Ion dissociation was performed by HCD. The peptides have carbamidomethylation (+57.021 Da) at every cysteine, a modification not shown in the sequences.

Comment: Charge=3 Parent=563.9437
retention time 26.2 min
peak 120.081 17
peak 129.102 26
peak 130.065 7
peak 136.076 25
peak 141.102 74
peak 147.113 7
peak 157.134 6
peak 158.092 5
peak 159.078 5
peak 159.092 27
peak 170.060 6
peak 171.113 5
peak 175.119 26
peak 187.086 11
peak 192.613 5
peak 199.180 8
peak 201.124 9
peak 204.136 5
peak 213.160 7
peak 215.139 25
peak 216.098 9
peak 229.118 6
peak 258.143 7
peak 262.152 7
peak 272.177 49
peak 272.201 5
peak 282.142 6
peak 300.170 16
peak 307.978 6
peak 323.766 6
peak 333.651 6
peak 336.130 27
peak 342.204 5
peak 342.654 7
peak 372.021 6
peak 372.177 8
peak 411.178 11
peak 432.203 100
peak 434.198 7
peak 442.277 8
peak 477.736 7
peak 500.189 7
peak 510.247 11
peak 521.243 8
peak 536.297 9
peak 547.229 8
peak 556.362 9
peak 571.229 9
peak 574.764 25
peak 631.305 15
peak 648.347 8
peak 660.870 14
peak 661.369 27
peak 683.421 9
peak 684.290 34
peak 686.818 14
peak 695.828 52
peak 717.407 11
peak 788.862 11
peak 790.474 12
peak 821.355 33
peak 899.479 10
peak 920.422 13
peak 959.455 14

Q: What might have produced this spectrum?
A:
1. LWEIEVVHHDPCR: 99%

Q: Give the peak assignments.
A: 175.119 y1+ | 432.203 y3+ | 547.229 y4+ | 684.290 y5+ | 342.654 y5++ | 821.355 y6+ | 411.178 y6++ | 920.422 y7+ | 510.247 y8++ | 574.764 y9++ | 631.305 y10++ | 695.828 y11++ | 788.862 y12++ | 300.170 b2+ | 158.092 y1-NH3+ | 686.818 y11-H2O++ | 272.177 a2+ | 201.124 internal-EV-CO | 229.118 internal-EV | 342.204 internal-IEV | 372.177 internal-EIE | 159.092 imm. W

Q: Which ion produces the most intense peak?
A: The identity of the m/z 432.203 peak is y3+: the last 3 residues (PCR), charge 1+.

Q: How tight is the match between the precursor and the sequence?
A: Calculation gives m/z 563.9437, hence an error of 0.0 ppm.

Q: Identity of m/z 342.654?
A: Assignment for m/z 342.654: y5++, i.e. the last 5 residues (HDPCR), charge 2+.